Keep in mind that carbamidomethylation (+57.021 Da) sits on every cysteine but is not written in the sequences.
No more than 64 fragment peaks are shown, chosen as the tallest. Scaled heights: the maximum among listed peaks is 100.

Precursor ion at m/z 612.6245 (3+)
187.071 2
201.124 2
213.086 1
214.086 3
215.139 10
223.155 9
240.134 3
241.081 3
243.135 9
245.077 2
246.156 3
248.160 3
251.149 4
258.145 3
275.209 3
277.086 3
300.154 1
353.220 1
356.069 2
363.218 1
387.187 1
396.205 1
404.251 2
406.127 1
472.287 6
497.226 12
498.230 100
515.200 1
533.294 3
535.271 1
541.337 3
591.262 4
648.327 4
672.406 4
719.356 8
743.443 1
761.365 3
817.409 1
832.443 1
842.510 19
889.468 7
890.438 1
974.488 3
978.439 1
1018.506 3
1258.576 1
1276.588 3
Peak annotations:
y2: 275.209
y3: 404.251
y4: 533.294
y5: 648.327
y6: 719.356
y7: 832.443
y8: 889.468
y9: 1018.506
y11: 1276.588
b2: 243.135
y4-H2O++: 258.145
y11-H2O: 1258.576
a2: 215.139
int. EVA: 300.154
int. EEK: 387.187
int. M[+15.9949]EE: 406.127
ID: LEVAM[+15.9949]EEEGLADEEKK
Confidence: secure
Competing matches: none close
Mass error: +0.6 ppm
Explained intensity: 23%
Backbone bonds with an ion: 10 of 15
From protein: Serine/threonine-protein kinase 38-like (STK38L, Q9Y2H1)
Position in protein: 49-64
Measured neutral mass: 1834.852 Da

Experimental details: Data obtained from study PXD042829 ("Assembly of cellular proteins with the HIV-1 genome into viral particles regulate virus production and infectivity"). The sample originates from Homo sapiens. Sample details: strain: SupT1; material: Flag immunoprecipitate from cell lysate. enzyme=trypsin. Source instrument: Q Exactive. Note that fragments of known charge are reported as if singly charged.